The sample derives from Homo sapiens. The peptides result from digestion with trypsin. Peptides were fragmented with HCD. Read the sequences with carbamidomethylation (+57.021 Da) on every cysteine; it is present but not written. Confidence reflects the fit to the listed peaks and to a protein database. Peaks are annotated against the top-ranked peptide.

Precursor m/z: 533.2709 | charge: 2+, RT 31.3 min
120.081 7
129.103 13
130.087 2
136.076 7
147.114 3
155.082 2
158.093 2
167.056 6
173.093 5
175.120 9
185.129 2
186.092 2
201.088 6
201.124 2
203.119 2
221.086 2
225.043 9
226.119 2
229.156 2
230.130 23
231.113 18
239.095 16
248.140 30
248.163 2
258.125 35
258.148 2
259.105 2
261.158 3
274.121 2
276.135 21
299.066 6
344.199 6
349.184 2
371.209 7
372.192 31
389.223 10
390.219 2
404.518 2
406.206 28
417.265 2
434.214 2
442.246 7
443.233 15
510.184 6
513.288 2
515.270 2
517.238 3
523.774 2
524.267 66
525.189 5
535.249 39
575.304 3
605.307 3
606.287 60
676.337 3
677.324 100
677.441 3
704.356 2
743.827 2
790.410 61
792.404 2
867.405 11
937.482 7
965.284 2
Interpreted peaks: 175.12 (y(1)), 349.18 (y(3)), 406.21 (y(4)), 535.25 (y(5)), 606.29 (y(6)), 677.32 (y(7)), 790.41 (y(8)), 937.48 (y(9)), 276.14 (b(2)), 389.22 (b(3)), 158.09 (y(1)-NH3), 517.24 (y(5)-H2O), 258.13 (b(2)-H2O), 259.11 (b(2)-NH3), 371.21 (b(3)-H2O), 372.19 (b(3)-NH3), 442.25 (b(4)-H2O), 443.23 (b(4)-NH3), 513.29 (b(5)-H2O), 248.14 (a(2)), 524.27 (precursor-H2O^2+), 173.09 (internal AQ[Deamidated]-CO), 185.13 (internal IA), 201.09 (internal AQ[Deamidated]), 120.08 (Imm-F)
Peptide matches:
1) QFIAAQ[Deamidated]GSSR [0.99]
PTMs: deamidation on Q6 | Precursor mass error: +2.0 ppm | Explained intensity: 75% | Source protein: Bifunctional glutamate/proline--tRNA ligase (EPRS1, P07814) | Protein positions: 473-482 | Neutral mass: 1064.527 Da